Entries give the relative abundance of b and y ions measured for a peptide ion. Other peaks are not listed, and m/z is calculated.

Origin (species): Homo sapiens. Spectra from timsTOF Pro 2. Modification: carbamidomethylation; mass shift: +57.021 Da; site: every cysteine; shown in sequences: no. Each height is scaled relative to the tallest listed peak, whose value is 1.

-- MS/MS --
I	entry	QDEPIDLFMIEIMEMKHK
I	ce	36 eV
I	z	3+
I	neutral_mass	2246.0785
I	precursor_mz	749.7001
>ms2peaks
* 244.093,0.60 <b2>
* 284.172,0.51 <y2>
* 373.135,0.61 <b3>
* 412.267,0.75 <y3>
* 458.741,0.49 <y7(2+)>
* 470.188,0.23 <b4>
* 543.307,0.57 <y4>
* 579.804,0.50 <y9(2+)>
* 645.324,0.59 <y10(2+)>
* 672.350,0.70 <y5>
* 698.299,0.26 <b6>
* 718.859,0.52 <y11(2+)>
* 775.401,0.28 <y12(2+)>
* 803.390,0.88 <y6>
* 811.383,0.45 <b7>
* 832.914,0.69 <y13(2+)>
* 889.456,0.34 <y14(2+)>
* 916.474,0.58 <y7>
* 937.982,1.00 <y15(2+)>
* 958.452,0.70 <b8>
* 1002.504,0.62 <y16(2+)>
* 1045.517,0.63 <y8>
* 1050.994,0.23 <b17(2+)>
* 1060.017,0.29 <y17(2+)>
* 1089.492,0.22 <b9>
* 1158.601,0.58 <y9>
* 1289.641,0.52 <y10>
* 1436.710,0.29 <y11>

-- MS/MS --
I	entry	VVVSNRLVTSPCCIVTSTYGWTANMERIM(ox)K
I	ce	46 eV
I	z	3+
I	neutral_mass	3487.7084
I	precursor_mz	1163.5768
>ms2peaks
* 555.276,1.00 <y9(2+)>
* 648.315,0.94 <y10(2+)>
* 692.376,0.76 <y5>
* 867.541,0.32 <b8>
* 968.589,0.34 <b9>
* 1008.497,0.34 <y8>
* 1169.028,0.06 <y19(2+)>
* 1312.704,0.22 <b12>
* 1352.645,0.13 <y11>
* 1515.708,0.55 <y12>

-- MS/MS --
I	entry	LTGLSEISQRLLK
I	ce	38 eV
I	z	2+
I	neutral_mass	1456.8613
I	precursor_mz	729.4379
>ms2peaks
* 373.281,0.53 <y3>
* 385.245,0.41 <b4>
* 472.277,0.29 <b5>
* 529.382,0.35 <y4>
* 601.319,0.34 <b6>
* 657.441,0.73 <y5>
* 714.403,0.36 <b7>
* 744.473,1.00 <y6>
* 857.557,0.23 <y7>
* 986.599,0.49 <y8>
* 1073.631,0.43 <y9>
* 1186.715,0.21 <y10>
* 1198.679,0.30 <b11>
* 1243.737,0.52 <y11>
* 1311.763,0.19 <b12>
* 1344.785,0.44 <y12>

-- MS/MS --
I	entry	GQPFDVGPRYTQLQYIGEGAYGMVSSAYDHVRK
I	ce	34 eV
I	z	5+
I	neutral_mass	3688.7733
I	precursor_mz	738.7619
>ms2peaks
* 270.174,0.80 <y4(2+)>
* 402.282,0.67 <y3>
* 531.770,0.34 <y9(2+)>
* 539.341,0.56 <y4>
* 545.235,0.54 <b5>
* 559.275,0.60 <b10(2+)>
* 581.304,0.50 <y10(2+)>
* 644.304,0.52 <b6>
* 646.824,0.67 <y11(2+)>
* 654.368,0.94 <y5>
* 673.828,0.19 <b12(2+)>
* 675.335,0.79 <y12(2+)>
* 701.325,0.29 <b7>
* 730.370,0.43 <b13(2+)>
* 756.867,0.77 <y13(2+)>
* 792.385,0.25 <y14(2+)>
* 794.399,0.43 <b14(2+)>
* 817.432,0.32 <y6>
* 820.896,0.56 <y15(2+)>
* 875.931,0.69 <b15(2+)>
* 885.417,0.53 <y16(2+)>
* 888.469,0.36 <y7>
* 913.928,1.00 <y17(2+)>
* 932.473,0.25 <b16(2+)>
* 970.470,0.49 <y18(2+)>
* 975.501,0.14 <y8>
* 1052.002,0.48 <y19(2+)>
* 1054.016,0.41 <b19(2+)>
* 1062.533,0.57 <y9>
* 1161.601,0.54 <y10>
* 1172.573,0.41 <y21(2+)>
* 1292.642,0.23 <y11>
* 1349.663,0.45 <y12>
* 1459.733,0.26 <b13>
* 1512.726,0.10 <y13>

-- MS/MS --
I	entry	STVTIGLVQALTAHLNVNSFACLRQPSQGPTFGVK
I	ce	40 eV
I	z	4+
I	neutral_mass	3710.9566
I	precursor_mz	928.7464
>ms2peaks
* 288.155,1.00 <b3>
* 389.203,0.58 <b4>
* 559.309,0.53 <b6>
* 651.352,0.96 <y12(2+)>
* 672.393,0.52 <b7>
* 833.452,0.84 <y8>
* 940.478,0.19 <y17(2+)>
* 970.557,0.52 <b10>
* 997.499,0.89 <y18(2+)>
* 1184.688,0.13 <b12>
* 1315.169,0.40 <y24(2+)>

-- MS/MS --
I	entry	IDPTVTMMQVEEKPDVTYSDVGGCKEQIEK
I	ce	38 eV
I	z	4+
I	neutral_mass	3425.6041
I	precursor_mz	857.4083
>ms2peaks
* 526.287,0.27 <b5>
* 574.292,0.38 <y10(2+)>
* 627.335,0.46 <b6>
* 675.322,0.35 <y12(2+)>
* 774.436,0.41 <y6>
* 800.391,0.73 <b14(2+)>
* 807.377,0.12 <y14(2+)>
* 856.912,0.61 <y15(2+)>
* 857.905,0.72 <b15(2+)>
* 889.416,1.00 <b8>
* 962.951,0.60 <y17(2+)>
* 1026.999,0.53 <y18(2+)>
* 1048.509,0.39 <y9>
* 1156.042,0.35 <y20(2+)>

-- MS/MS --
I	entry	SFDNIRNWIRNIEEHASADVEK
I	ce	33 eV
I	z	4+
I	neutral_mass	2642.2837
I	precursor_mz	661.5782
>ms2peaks
* 276.155,0.84 <y2>
* 350.135,0.71 <b3>
* 375.224,0.80 <y3>
* 428.712,0.94 <y8(2+)>
* 490.251,0.47 <y4>
* 493.233,0.61 <y9(2+)>
* 561.288,0.24 <y5>
* 648.320,0.62 <y6>
* 708.860,1.00 <b11(2+)>
* 719.357,0.46 <y7>
* 829.924,0.55 <b13(2+)>
* 847.406,0.42 <b7>
* 856.416,0.66 <y8>
* 894.445,0.47 <b14(2+)>
* 962.974,0.18 <b15(2+)>
* 985.458,0.56 <y9>
* 1042.009,0.09 <b17(2+)>
* 1135.041,0.52 <b19(2+)>

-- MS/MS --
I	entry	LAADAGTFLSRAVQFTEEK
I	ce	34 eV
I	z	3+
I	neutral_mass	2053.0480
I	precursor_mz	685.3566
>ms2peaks
* 276.155,0.28 <y2>
* 371.193,0.25 <b4>
* 442.230,0.20 <b5>
* 499.251,0.24 <b6>
* 506.246,0.24 <y4>
* 554.293,0.12 <y9(2+)>
* 597.809,0.37 <y10(2+)>
* 600.299,0.27 <b7>
* 653.314,0.21 <y5>
* 654.351,0.28 <y11(2+)>
* 727.886,0.32 <y12(2+)>
* 778.409,0.16 <y13(2+)>
* 781.373,0.12 <y6>
* 806.920,0.41 <y14(2+)>
* 842.439,0.90 <y15(2+)>
* 880.441,0.12 <y7>
* 899.952,0.39 <y16(2+)>
* 935.471,1.00 <y17(2+)>
* 951.478,0.07 <y8>
* 970.989,0.59 <y18(2+)>
* 1103.584,0.26 <b11>
* 1307.695,0.02 <y11>
* 1555.812,0.06 <y13>

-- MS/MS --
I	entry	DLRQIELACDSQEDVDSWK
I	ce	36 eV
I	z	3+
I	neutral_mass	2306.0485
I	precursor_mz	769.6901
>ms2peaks
* 333.192,0.51 <y2>
* 378.206,0.55 <b6(2+)>
* 420.224,0.77 <y3>
* 434.748,0.49 <b7(2+)>
* 513.278,0.45 <b4>
* 535.251,0.37 <y4>
* 547.243,0.48 <y9(2+)>
* 550.282,0.47 <b9(2+)>
* 607.795,0.45 <b10(2+)>
* 626.362,0.44 <b5>
* 634.320,0.38 <y5>
* 684.772,0.72 <y11(2+)>
* 720.291,0.41 <y12(2+)>
* 749.346,0.41 <y6>
* 755.405,0.75 <b6>
* 868.489,0.33 <b7>
* 878.389,1.00 <y7>
* 939.526,0.88 <b8>
* 1006.448,0.34 <y8>
* 1039.976,0.33 <y17(2+)>
* 1093.480,0.36 <y9>
* 1099.556,0.35 <b9>
* 1208.507,0.21 <y10>
* 1214.583,0.29 <b10>
* 1368.537,0.27 <y11>
* 1552.658,0.12 <y13>